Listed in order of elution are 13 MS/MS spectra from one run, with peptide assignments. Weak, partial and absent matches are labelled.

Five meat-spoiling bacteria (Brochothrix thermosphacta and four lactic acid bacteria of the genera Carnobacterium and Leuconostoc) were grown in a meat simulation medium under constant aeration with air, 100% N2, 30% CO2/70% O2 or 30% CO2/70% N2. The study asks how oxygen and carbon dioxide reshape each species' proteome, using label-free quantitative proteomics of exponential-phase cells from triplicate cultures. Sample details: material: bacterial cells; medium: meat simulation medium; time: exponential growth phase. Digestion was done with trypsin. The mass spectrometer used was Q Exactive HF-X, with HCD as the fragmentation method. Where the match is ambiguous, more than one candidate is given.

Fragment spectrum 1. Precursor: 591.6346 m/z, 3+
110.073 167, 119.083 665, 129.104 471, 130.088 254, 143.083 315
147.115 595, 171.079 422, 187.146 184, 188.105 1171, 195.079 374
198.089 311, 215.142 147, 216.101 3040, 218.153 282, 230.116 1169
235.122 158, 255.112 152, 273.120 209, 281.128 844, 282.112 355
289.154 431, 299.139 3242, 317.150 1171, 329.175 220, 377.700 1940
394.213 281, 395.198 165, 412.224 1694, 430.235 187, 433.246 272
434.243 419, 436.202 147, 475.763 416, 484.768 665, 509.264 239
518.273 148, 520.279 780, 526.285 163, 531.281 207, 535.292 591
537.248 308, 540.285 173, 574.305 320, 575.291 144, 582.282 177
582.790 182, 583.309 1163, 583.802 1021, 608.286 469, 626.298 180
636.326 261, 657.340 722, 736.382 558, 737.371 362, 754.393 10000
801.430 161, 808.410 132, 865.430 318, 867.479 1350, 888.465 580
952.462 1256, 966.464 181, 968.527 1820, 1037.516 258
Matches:
#1 QDPSHKKEYQANAQK at M+1	0.25
#2 EMSALYWRKMMQAK	0.15
Ions assigned (best match): y1 +K = 147.115 | y5 = 531.281 | y9++ = 540.285 | y1-H2O = 129.104 | y1-NH3 = 130.088 | a2 = 216.101 | imm(H) = 110.073

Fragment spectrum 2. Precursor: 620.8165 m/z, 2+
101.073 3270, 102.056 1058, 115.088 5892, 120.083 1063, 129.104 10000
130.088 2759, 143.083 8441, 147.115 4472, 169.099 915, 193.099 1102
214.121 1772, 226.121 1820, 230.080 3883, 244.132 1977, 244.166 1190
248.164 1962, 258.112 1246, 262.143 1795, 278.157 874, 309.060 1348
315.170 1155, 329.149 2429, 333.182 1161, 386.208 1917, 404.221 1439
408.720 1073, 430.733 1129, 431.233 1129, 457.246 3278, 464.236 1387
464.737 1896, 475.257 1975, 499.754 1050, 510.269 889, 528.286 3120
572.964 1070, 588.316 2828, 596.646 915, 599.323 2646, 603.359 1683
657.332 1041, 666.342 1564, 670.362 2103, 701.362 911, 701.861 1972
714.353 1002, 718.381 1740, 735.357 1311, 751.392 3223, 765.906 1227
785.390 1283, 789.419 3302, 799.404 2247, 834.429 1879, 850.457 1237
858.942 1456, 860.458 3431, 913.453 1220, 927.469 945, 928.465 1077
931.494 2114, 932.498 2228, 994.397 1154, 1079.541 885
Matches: no confident match

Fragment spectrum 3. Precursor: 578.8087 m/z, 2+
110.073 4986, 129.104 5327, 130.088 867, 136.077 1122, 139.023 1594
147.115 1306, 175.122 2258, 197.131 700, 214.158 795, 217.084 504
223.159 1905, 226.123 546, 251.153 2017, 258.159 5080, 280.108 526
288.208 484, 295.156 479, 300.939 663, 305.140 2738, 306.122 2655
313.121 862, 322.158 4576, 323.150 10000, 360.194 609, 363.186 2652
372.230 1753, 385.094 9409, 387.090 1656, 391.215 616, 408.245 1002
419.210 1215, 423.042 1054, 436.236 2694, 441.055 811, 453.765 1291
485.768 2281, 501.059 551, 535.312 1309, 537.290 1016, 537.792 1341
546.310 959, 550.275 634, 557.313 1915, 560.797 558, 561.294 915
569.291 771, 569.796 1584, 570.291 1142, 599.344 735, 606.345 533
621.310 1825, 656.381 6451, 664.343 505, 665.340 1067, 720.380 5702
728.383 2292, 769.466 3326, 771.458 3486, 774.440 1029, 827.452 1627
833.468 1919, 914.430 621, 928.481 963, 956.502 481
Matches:
#1 ANHIVALDM[Oxidation]R at M+1	0.99
Formula: C48H82N16O15S; Share of listed intensity explained: 53%; Cleavages seen: 7 of 9; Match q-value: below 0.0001
Ions assigned: y1 +R = 175.122 | y2 +M[Oxidation] = 322.158 | y4 +LD = 550.275 | y5 +A = 621.310 | y6 +V = 720.380 | y7 +I = 833.468 | y8++ +H = 485.768 | b3 +ANH = 323.150 | b4 +I = 436.236 | b5 +V = 535.312 | b6 +A = 606.345 | y2-CH4SO = 258.159 | y5-CH4SO = 557.313 | y6-CH4SO = 656.381 | y7-CH4SO = 769.466 | y8-CH4SO++ = 453.765 | b3-H2O = 305.140 | b3-NH3 = 306.122 | b4-NH3 = 419.210 | a3 = 295.156 | precursor-CH4SO++ = 546.310 | precursor-NH3++ = 569.796 | imm(H) = 110.073

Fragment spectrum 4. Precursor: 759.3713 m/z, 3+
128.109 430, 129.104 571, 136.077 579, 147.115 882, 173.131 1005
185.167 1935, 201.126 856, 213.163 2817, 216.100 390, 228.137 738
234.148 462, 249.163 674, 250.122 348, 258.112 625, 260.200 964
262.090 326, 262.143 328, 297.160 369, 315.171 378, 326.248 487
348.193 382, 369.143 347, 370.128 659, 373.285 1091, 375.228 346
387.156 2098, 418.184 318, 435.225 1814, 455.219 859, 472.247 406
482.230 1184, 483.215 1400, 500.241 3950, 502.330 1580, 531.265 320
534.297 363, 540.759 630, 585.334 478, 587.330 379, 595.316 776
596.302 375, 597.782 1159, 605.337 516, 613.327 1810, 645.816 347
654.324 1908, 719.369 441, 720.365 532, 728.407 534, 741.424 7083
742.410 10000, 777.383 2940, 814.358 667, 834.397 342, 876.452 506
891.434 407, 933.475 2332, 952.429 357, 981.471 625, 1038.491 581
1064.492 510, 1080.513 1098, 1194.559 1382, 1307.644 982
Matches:
#1 VTNYQQEVHITEN[Deamidated]GTADIDK	0.90
Formula: C96H150N26O38; Share of listed intensity explained: 14%; Cleavages seen: 8 of 19; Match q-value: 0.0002; Organism: Leuconostoc gasicomitatum
Ions assigned: y1 +K = 147.115 | y2 +D = 262.143 | y3 +I = 375.228 | y7 = 719.369 | y8 +N[Deamidated] = 834.397 | y10 +TE = 1064.492 | y17++ = 981.471 | y18++ +N = 1038.491 | b2 +VT = 201.126 | b3 +N = 315.171 | y1-H2O = 129.104 | y4-H2O = 472.247 | y16-NH3++ = 891.434 | y19-NH3++ = 1080.513 | b3-H2O = 297.160 | a2 = 173.131 | imm(Y) = 136.077

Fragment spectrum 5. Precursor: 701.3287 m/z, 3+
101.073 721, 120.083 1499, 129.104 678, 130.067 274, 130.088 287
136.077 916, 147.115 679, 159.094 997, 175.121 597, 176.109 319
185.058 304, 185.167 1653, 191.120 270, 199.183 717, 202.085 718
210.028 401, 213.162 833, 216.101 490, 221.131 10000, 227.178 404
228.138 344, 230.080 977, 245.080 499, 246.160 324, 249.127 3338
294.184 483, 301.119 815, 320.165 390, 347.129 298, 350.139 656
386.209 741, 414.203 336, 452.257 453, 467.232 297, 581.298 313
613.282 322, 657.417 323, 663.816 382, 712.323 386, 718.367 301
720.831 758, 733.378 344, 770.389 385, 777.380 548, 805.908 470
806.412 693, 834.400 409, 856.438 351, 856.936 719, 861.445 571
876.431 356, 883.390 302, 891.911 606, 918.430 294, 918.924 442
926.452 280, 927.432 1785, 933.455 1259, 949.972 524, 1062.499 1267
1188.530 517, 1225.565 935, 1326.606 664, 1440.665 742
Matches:
#1 TFAN[Deamidated]NINTYEGGTHETGFK	0.90
#2 TFANN[Deamidated]INTYEGGTHETGFK	0.05
Formula: C92H132N24O33; Share of listed intensity explained: 72%; Cleavages seen: 16 of 18; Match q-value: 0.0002
Ions assigned (best match): y1 +K = 147.115 | y2 +F = 294.184 | y3++ +G = 176.109 | y4 +T = 452.257 | y5 +E = 581.298 | y6 +H = 718.367 | y8 +GT = 876.431 | y9 +G = 933.455 | y9++ = 467.232 | y10 +E = 1062.499 | y11 +Y = 1225.565 | y11++ = 613.282 | y12 +T = 1326.606 | y12++ = 663.816 | y13 +N = 1440.665 | y13++ = 720.831 | y14++ +I = 777.380 | y15++ +N = 834.400 | y16++ +N[Deamidated] = 891.911 | y17++ +A = 927.432 | b2 +TF = 249.127 | b3 +A = 320.165 | y1-H2O = 129.104 | y1-NH3 = 130.088 | y13-NH3++ = 712.323 | y16-NH3++ = 883.390 | y17-H2O++ = 918.430 | y17-NH3++ = 918.924 | a2 = 221.131 | internal-N[Deamidated]N-CO = 202.085 | internal-NT = 216.101 | internal-NI = 228.138 | internal-N[Deamidated]N = 230.080 | internal-AN[Deamidated]N = 301.119 | internal-YEG = 350.139 | internal-AN[Deamidated]NI = 414.203 | imm(F) = 120.083 | imm(Y) = 136.077

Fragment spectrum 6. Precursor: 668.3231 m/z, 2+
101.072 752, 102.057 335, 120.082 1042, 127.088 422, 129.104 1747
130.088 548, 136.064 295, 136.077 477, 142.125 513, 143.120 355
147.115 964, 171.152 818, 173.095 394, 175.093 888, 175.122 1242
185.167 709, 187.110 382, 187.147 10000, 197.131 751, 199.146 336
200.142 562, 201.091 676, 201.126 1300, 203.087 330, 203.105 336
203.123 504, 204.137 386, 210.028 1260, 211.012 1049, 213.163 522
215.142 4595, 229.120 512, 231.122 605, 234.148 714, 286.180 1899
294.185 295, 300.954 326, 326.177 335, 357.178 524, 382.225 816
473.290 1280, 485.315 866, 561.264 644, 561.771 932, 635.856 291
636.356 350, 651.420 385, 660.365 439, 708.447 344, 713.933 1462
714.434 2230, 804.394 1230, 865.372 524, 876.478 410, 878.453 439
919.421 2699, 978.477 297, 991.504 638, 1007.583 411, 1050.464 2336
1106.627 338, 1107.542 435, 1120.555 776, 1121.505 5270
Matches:
#1 TIAMDS[Formyl]TDGLQR	0.60
#2 TIAMDST[Formyl]DGLQR	0.25
Ions assigned (best match): y1 +R = 175.122 | y4 +GLQ = 473.290 | y7 +S[Formyl]TD = 804.394 | y8 +D = 919.421 | y9 +M = 1050.464 | y10 +A = 1121.505 | b2 +TI = 215.142 | b3 +A = 286.180 | b2-H2O = 197.131 | a2 = 187.147 | internal-AM-CO = 175.093 | internal-AM = 203.087 | imm(Q) = 101.072

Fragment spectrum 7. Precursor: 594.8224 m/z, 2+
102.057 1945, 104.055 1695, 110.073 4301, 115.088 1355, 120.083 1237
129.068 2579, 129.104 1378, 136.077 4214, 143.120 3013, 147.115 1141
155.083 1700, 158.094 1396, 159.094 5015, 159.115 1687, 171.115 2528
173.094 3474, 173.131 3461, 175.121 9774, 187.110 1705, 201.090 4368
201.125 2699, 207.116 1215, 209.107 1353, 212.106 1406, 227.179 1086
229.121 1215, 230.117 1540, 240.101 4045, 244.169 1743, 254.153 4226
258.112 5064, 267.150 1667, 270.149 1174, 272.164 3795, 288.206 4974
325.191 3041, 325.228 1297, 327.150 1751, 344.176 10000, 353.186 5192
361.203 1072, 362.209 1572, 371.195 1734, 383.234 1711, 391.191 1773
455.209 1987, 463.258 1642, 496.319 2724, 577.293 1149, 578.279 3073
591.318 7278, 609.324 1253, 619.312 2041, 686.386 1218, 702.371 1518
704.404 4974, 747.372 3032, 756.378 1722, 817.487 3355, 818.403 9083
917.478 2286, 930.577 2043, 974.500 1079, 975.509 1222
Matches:
#1 GLTVAQS[Formyl]TDLR	0.60
#2 GLTVAQST[Formyl]DLR	0.25
Ions assigned (best match): y1 +R = 175.121 | y2 +L = 288.206 | y5 +S[Formyl]TD = 619.312 | y6 +Q = 747.372 | y7 +A = 818.403 | y8 +V = 917.478 | b2 +GL = 171.115 | b3 +T = 272.164 | y1-NH3 = 158.094 | b3-H2O = 254.153 | a2 = 143.120 | a3 = 244.169

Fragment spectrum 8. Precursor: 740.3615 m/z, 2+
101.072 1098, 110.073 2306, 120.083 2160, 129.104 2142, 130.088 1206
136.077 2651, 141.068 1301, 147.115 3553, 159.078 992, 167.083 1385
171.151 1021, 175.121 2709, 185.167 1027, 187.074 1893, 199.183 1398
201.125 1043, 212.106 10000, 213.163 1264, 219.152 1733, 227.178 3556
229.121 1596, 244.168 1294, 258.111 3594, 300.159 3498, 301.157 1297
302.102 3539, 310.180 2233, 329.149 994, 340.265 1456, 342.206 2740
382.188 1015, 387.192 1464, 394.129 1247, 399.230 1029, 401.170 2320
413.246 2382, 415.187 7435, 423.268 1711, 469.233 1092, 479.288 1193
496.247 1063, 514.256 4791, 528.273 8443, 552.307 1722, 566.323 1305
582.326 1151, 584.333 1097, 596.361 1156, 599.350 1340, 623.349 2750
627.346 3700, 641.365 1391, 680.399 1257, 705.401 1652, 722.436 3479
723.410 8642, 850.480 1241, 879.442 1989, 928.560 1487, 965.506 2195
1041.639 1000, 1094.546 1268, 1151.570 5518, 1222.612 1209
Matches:
#1 AS[Formyl]AAGEDNLAELYK	0.55
#2 [Formyl]-ASAAGEDNLAELYK	0.30
Ions assigned (best match): y1 +K = 147.115 | y2 +Y = 310.180 | y3 +L = 423.268 | y4 +E = 552.307 | y5 +A = 623.349 | y7 +NL = 850.480 | y8 +D = 965.506 | y9 +E = 1094.546 | y10 +G = 1151.570 | y11 +A = 1222.612 | b2 +AS[Formyl] = 187.074 | b3 +A = 258.111 | b4 +A = 329.149 | y1-H2O = 129.104 | y1-NH3 = 130.088 | a2 = 159.078 | a4 = 301.157 | internal-GED = 302.102 | imm(Y) = 136.077

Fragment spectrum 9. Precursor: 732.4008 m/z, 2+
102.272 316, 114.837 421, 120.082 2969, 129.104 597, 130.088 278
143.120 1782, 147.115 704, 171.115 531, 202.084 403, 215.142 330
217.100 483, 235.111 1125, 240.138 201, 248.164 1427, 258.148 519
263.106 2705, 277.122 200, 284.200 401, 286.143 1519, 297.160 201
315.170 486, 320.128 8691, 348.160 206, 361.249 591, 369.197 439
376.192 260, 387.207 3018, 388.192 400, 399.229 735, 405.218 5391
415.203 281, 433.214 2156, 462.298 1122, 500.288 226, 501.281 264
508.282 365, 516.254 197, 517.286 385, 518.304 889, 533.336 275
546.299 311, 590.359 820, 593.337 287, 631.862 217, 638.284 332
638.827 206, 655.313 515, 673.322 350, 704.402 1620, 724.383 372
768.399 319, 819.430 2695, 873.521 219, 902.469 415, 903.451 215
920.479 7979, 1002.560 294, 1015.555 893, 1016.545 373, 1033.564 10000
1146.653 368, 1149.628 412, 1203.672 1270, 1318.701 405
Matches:
#1 NSLFEADKVELAK	0.70
Ions assigned: y1 +K = 147.115 | y8 = 873.521 | y9 +E = 1002.560 | y10 +F = 1149.628 | y11++ +L = 631.862 | b2 +NS = 202.084 | b3 +L = 315.170 | y1-H2O = 129.104 | y1-NH3 = 130.088 | b3-H2O = 297.160 | imm(F) = 120.082

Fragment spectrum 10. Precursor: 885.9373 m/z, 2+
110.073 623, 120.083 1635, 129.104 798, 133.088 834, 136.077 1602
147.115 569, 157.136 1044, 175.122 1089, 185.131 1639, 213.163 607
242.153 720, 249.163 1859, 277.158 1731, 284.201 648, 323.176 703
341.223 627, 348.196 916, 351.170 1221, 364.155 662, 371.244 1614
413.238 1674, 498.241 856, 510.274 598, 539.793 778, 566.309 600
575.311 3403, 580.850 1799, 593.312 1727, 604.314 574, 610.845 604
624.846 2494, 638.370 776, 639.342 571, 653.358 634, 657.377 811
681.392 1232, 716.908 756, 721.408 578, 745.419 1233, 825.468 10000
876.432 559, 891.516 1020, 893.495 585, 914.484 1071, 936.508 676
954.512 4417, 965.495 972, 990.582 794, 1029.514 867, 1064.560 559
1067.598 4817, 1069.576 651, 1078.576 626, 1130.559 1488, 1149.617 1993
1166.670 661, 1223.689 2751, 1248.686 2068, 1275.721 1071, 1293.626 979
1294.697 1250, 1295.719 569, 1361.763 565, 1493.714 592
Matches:
#1 LYAEYTDGSFLTAYR at M+1	0.98
Formula: C82H116N18O26; Share of listed intensity explained: 18%; Cleavages seen: 8 of 14; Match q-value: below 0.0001; Organism: Leuconostoc gelidum
Ions assigned: y1 +R = 175.122 | y4 +TAY = 510.274 | y8 = 914.484 | y9 +D = 1029.514 | y10 +T = 1130.559 | y11 +Y = 1293.626 | y13 +AE = 1493.714 | b2 +LY = 277.158 | b3 +A = 348.196 | a2 = 249.163 | precursor-H2O++ = 876.432 | imm(F) = 120.083 | imm(Y) = 136.077

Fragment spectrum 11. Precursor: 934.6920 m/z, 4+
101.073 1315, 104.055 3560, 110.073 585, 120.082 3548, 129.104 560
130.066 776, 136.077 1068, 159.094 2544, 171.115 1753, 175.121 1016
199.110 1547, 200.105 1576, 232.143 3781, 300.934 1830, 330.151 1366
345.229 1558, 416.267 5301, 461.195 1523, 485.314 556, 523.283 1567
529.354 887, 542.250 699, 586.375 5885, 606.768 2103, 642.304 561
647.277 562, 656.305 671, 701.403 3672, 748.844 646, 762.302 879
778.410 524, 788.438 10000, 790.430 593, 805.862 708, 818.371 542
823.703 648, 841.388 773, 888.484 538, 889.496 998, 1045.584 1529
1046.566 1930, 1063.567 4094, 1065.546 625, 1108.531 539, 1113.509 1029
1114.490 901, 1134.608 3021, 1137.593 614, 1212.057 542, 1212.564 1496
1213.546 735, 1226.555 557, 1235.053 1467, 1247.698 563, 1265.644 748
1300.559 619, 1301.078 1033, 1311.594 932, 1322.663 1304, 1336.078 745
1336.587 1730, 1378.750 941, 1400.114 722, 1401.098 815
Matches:
#1 TPMMWDIAHEVGQNAGKDDEWGMAQFSDGIALGR at M+2	0.99
Formula: C161H241N45O52S3; Share of listed intensity explained: 81%; Cleavages seen: 25 of 33; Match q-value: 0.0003
Ions assigned: y1 +R = 175.121 | y2 +G = 232.143 | y3 +L = 345.229 | y4 +A = 416.267 | y5 +I = 529.354 | y6 +G = 586.375 | y7 +D = 701.403 | y8 +S = 788.438 | y10 +QF = 1063.567 | y11 +A = 1134.608 | y12 +M = 1265.644 | y13 +G = 1322.663 | y23++ = 1212.057 | b2 +TP = 199.110 | b3 +M = 330.151 | b4 +M = 461.195 | b5 +W = 647.277 | b6 +D = 762.302 | b9++ +IAH = 542.250 | b10++ +E = 606.768 | b11 +V = 1311.594 | b11++ = 656.305 | b13++ +GQ = 748.844 | b14++ +N = 805.862 | b15++ +A = 841.388 | b20++ = 1113.509 | b22++ +WG = 1235.053 | b22+++ = 823.703 | b23++ +M = 1300.559 | b24++ +A = 1336.078 | b25++ +Q = 1400.114 | y10-H2O++ = 523.283 | b22-NH3++ = 1226.555 | a2 = 171.115 | internal-AQ = 200.105 | imm(Q) = 101.073 | imm(M) = 104.055 | imm(H) = 110.073 | imm(F) = 120.082 | imm(W) = 159.094 | y23++ 13C = 1212.564 | b24++ 13C = 1336.587

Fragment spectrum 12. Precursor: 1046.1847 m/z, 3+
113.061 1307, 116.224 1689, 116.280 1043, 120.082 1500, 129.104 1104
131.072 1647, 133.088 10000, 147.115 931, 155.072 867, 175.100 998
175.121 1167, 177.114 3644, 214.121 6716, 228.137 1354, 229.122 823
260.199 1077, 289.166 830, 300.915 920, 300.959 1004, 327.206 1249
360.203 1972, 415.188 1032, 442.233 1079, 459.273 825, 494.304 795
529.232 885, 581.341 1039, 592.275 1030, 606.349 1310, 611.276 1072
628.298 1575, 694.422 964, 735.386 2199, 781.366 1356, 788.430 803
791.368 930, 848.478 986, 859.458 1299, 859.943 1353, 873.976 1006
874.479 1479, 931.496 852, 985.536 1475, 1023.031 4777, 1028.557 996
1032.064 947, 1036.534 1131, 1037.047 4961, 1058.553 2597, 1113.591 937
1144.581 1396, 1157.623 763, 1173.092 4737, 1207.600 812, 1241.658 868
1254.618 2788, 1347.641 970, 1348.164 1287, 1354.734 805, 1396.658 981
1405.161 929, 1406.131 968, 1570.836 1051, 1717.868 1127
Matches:
#1 VNLDGEYGGDAPMVFTDLQQHIEFVANR at M+1	0.99
Formula: C138H207N37O45S; Share of listed intensity explained: 52%; Cleavages seen: 21 of 27; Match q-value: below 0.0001
Ions assigned: y1 +R = 175.121 | y2 +N = 289.166 | y3 +A = 360.203 | y4 +V = 459.273 | y5 +F = 606.349 | y6 +E = 735.386 | y7 +I = 848.478 | y8 +H = 985.536 | y9 +Q = 1113.591 | y10 +Q = 1241.658 | y11 +L = 1354.734 | y13 +TD = 1570.836 | y14 +F = 1717.868 | y14++ = 859.458 | y17++ +PMV = 1023.031 | y18++ +A = 1058.553 | y20++ +GD = 1144.581 | y21++ +G = 1173.092 | y22++ +Y = 1254.618 | y24++ +GE = 1347.641 | y25++ +D = 1405.161 | b2 +VN = 214.121 | b3 +L = 327.206 | b4 +D = 442.233 | b6 +GE = 628.298 | b7 +Y = 791.368 | y25-NH3++ = 1396.658 | b6-NH3 = 611.276 | internal-NL = 228.137 | internal-LD = 229.122 | internal-LDGE = 415.188 | imm(F) = 120.082

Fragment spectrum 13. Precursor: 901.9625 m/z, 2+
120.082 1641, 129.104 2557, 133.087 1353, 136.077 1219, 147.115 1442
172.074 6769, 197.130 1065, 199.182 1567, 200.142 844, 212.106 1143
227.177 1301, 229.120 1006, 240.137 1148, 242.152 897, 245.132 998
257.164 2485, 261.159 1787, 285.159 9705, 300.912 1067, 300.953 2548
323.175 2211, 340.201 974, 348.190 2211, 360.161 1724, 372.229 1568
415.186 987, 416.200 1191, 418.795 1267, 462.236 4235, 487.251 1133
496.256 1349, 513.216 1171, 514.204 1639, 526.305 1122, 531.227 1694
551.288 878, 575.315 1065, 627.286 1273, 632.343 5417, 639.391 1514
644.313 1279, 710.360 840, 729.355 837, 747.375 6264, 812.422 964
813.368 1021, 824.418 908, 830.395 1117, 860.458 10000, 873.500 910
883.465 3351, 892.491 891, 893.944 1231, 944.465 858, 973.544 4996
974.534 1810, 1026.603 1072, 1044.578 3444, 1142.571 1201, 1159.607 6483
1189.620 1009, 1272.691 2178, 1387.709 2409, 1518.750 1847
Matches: no peptide assigned